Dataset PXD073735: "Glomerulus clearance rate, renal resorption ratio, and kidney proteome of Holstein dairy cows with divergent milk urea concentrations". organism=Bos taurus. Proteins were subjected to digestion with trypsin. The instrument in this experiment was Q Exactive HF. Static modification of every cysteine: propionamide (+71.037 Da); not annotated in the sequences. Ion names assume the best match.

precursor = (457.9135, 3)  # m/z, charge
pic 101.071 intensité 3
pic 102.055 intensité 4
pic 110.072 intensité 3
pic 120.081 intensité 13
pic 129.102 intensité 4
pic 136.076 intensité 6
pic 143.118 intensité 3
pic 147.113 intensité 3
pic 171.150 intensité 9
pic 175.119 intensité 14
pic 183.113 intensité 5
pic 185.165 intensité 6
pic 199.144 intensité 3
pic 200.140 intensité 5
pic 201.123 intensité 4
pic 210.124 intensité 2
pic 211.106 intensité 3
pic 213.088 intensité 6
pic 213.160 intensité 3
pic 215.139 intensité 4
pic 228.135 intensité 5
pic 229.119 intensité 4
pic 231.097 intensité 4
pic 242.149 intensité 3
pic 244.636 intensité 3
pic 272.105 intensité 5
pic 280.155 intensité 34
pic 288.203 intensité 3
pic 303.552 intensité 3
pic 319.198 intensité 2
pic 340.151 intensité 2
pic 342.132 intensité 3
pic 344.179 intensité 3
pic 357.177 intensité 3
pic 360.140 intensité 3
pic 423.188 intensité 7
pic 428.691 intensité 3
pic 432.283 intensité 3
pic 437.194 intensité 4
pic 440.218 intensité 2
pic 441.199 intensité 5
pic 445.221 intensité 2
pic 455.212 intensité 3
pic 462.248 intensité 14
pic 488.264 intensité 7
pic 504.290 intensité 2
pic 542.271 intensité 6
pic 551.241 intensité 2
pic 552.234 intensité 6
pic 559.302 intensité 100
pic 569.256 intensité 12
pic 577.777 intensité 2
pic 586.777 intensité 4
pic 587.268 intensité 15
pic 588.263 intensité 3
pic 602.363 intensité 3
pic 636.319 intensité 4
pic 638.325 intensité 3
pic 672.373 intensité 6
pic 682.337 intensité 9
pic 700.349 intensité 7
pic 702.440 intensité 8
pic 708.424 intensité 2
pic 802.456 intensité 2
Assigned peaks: 101.071 [a1]; 102.055 [imm. E]; 175.119 [y1]; 200.140 [a2]; 201.123 [int. VE-CO]; 210.124 [b2-H2O]; 211.106 [b2-NH3]; 213.088 [int. ET-H2O]; 228.135 [b2]; 229.119 [int. VE]; 231.097 [int. ET]; 272.105 [int. PC]; 280.155 [y4++]; 288.203 [y2]; 340.151 [b3-NH3]; 342.132 [int. ETE-H2O]; 344.179 [int. TEL]; 357.177 [b3]; 360.140 [int. ETE]; 440.218 [b4-H2O]; 441.199 [b4-NH3]; 445.221 [y3-NH3]; 462.248 [y3]; 542.271 [y4-NH3]; 559.302 [y4]; 569.256 [b5-H2O]; 587.268 [b5]; 682.337 [b6-H2O]; 700.349 [b6]
Leading candidate: QVETELLPCLR
Confidence: high, 99%
Other candidates: n/a
Modified residues: only the fixed ones
Formula: C59H102N16O19S
Monoisotopic mass: 1370.7228 Da
Mass error: -3.0 ppm
Share of listed intensity explained: 66%
Order not fixed by the main ion series: Q1-V2, T4-E5